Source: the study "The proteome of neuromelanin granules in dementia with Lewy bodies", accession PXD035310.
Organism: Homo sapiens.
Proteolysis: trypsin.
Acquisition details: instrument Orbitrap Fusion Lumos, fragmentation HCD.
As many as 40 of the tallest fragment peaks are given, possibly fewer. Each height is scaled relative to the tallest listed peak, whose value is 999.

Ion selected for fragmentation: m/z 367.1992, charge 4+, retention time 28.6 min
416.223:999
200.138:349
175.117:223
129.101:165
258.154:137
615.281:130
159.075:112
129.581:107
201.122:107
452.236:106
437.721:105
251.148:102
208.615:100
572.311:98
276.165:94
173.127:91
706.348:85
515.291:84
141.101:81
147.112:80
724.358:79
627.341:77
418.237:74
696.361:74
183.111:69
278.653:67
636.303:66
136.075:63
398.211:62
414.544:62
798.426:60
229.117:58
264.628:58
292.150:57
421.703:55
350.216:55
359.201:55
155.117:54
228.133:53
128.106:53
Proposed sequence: none found
Neutral mass: 1464.768 Da